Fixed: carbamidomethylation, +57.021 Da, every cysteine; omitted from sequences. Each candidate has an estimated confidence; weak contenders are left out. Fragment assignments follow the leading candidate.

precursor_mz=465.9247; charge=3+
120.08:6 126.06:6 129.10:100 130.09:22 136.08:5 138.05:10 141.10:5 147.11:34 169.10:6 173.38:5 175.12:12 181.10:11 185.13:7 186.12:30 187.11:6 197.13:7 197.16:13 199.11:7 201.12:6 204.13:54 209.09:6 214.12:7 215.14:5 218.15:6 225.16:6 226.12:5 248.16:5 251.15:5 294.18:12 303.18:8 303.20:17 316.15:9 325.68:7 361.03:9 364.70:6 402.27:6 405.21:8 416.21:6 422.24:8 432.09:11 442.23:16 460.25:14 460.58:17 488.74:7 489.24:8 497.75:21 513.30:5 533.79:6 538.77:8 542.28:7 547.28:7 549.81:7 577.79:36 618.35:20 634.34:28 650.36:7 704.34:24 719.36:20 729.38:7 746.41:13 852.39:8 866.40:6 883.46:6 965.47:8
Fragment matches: 129.10 y1-H2O, 130.09 y1-NH3, 147.11 y1, 185.13 LA internal, 186.12 y2-H2O, 187.11 y2-NH3, 204.13 y2, 225.16 b2-NH3, 303.20 y3, 316.15 SEV internal, 325.68 b6(2+), 364.70 y7-H2O(2+), 402.27 y4, 442.23 y8(2+), 460.25 p-NH3(3+), 460.58 p-NH3(3+) isotope, 488.74 b9-H2O(2+), 489.24 b9-NH3(2+), 497.75 b9(2+), 513.30 b5, 538.77 b10-NH3(2+), 542.28 y10(2+), 547.28 b10(2+), 577.79 y11(2+), 618.35 y6, 634.34 y12(2+), 650.36 b6, 729.38 y7-NH3, 746.41 y7, 883.46 y8
Proposed sequence: KLAAEHQSEVVGK
Confidence: 0.99
Calculated mass: 1394.7518 Da; Mass error: +0.4 ppm; Share of listed intensity explained: 66%; Bond coverage: 10 of 12; Precursor neutral mass: 1394.752 Da

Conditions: Recorded for this sample: organism: human gut microbiota; material: fecal microbes (stool). Digestion: trypsin. Instrument and fragmentation method: Orbitrap Fusion, HCD.